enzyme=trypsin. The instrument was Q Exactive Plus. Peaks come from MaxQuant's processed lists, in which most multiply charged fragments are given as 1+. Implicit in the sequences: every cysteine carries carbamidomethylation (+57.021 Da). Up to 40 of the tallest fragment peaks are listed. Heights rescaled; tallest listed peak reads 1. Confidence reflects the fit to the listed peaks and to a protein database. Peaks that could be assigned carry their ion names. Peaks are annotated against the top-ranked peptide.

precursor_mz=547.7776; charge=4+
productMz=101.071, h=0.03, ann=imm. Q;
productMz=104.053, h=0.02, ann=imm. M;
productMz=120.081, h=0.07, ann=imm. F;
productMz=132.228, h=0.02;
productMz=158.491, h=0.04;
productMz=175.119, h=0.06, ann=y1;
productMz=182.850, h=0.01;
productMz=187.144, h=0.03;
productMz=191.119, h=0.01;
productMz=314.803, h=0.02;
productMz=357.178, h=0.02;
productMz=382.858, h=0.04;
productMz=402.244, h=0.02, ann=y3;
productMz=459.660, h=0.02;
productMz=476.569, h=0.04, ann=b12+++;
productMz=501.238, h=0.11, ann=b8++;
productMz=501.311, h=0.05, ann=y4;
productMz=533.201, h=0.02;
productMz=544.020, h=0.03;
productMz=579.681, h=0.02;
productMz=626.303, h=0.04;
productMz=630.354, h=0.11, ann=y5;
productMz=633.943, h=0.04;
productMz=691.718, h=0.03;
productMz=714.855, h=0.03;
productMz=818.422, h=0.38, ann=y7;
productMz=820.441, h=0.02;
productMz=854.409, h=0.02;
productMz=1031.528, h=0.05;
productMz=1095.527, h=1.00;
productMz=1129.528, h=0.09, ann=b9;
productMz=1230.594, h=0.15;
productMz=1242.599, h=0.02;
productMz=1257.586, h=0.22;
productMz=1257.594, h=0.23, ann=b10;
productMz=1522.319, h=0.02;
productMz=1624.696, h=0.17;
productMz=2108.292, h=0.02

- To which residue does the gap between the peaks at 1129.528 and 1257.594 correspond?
  The interval measures 128.066 and matches glutamine (Q), residue mass 128.059.

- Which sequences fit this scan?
  1) FRGREM[+15.9949]AHQQIGMEVLNR (99%)